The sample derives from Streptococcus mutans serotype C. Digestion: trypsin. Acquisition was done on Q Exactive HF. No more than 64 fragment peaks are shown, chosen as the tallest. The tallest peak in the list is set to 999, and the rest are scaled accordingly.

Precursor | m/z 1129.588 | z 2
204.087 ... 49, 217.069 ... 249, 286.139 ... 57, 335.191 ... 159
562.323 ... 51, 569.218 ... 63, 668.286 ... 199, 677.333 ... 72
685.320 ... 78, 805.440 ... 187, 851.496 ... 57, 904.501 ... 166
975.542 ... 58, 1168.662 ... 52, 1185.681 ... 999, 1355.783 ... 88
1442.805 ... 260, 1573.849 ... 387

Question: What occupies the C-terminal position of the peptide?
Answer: Lysine (K)

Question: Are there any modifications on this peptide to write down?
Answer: No, none to report.

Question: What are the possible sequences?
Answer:
* GIDADNVMSGIPLAVKDNISTK (99%)

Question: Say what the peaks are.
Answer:
mz,ion
286.139,b3
335.191,y3
562.323,y5
569.218,b6-NH3
668.286,b7-NH3
677.333,y6
685.320,b7
805.440,y7
904.501,y8
975.542,y9
1168.662,y11-NH3
1185.681,y11
1355.783,y13
1442.805,y14
1573.849,y15

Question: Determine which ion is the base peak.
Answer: m/z 1185.681 corresponds to y11, i.e. the last 11 residues (PLAVKDNISTK), charge 1+.